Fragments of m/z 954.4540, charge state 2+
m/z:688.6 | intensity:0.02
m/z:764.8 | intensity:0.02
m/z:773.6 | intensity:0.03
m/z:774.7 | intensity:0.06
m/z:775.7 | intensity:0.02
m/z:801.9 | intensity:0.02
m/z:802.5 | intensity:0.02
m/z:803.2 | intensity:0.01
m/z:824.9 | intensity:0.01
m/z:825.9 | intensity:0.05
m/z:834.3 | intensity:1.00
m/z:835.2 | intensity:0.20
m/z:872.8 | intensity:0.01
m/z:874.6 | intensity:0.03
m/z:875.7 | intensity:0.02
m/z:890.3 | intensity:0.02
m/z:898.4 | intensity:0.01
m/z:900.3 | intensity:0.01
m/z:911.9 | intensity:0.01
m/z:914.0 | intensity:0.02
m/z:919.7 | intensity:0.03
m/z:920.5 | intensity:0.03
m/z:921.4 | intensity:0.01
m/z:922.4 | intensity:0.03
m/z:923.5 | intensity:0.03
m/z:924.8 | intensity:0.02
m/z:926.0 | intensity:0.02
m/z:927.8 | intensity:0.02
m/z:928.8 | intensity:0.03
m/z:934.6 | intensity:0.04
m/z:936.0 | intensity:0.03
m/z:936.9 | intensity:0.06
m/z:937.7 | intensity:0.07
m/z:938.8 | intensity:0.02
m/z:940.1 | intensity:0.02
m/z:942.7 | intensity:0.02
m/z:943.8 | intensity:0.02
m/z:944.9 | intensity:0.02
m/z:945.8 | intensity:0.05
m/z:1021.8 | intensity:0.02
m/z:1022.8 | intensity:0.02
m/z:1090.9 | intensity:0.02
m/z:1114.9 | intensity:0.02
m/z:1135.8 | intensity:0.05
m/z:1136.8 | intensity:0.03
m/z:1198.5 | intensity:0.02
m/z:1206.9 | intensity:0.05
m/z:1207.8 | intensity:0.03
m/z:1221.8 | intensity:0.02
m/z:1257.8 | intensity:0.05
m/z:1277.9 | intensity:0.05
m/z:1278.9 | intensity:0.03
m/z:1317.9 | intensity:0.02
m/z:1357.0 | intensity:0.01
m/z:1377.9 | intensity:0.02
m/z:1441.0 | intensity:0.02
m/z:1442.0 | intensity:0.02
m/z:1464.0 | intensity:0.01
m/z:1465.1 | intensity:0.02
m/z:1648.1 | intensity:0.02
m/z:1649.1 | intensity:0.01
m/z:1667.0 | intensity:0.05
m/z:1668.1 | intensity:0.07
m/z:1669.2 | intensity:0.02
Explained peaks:
* 688.6 = y6
* 874.6 = y7
* 1021.8 = y8
* 1135.8 = y9
* 1206.9 = y10
* 1277.9 = y11
* 1441.0 = y12
* 1667.0 = y14
* 834.3 = y14++
* 773.6 = b7
* 1648.1 = b14
* 945.8 = p-H2O++
* 875.7 = y7 M+1
* 1136.8 = y9 M+1
* 1207.8 = y10 M+1
* 1278.9 = y11 M+1
* 1442.0 = y12 M+1
* 1649.1 = b14 M+1
Putative peptide: LQPEYAANM[Oxidation]WNEALNK
Confidence: 99%
Modified residues: oxidation on M9
Elemental formula: C84H126N22O27S
Calculated monoisotopic mass: 1906.8883 Da
Error: +2.7 ppm
Explained intensity: 54%
Bonds covered: 9 of 15
Precursor neutral mass: 1906.893 Da
Order not fixed by the main ion series: L1-Q2, P3-E4, N11-L14, N15-K16

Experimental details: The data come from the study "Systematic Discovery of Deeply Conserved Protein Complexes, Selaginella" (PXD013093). Sample source (organism): Selaginella moellendorffii. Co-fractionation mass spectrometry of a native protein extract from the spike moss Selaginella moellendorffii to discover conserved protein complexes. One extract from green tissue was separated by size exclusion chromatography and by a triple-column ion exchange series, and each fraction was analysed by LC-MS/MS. Sample conditions: run type: fraction series; material: green tissue; extract: native protein extract, size exclusion chromatography; fraction: SEC fraction 20. Peptides were produced with trypsin as the protease. Data were collected on Orbitrap Fusion Lumos. Low-resolution MS/MS; allow 0.5 m/z on fragment masses.